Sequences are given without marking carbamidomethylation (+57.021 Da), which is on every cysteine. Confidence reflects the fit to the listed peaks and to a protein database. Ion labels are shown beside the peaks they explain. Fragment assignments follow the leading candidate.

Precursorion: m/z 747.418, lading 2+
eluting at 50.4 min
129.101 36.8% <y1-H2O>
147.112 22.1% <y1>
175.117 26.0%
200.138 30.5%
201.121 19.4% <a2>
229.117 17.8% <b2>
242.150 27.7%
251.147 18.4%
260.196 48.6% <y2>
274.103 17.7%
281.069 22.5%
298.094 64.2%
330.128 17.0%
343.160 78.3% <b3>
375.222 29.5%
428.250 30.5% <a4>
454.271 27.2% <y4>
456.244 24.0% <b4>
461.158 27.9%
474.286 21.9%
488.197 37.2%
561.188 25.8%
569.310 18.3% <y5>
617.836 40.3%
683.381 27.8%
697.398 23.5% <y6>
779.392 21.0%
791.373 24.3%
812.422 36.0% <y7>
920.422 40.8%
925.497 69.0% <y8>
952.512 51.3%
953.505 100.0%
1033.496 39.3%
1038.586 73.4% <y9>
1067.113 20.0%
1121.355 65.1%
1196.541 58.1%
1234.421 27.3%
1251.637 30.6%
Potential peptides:
* LDNILLDKDGHIK (prob. 0.99)
Theoretical neutral mass: 1492.8249 Da | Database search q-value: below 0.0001 | Taxon: Homo sapiens | Precursor neutral mass: 1492.821 Da | Residues whose order the peaks leave open: L1-D2, G10-H11

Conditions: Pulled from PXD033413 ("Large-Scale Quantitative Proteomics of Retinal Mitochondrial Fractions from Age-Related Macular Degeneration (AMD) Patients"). Sample origin: Homo sapiens. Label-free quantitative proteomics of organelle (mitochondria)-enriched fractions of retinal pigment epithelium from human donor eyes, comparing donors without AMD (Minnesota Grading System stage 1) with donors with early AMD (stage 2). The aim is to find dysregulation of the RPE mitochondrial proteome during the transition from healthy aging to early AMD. The sample: material: retinal pigment epithelium, organelle-enriched fraction; clinical group: no AMD (Minnesota Grading System stage 1). Protease for the digest: trypsin. MS instrument: Orbitrap Fusion Lumos.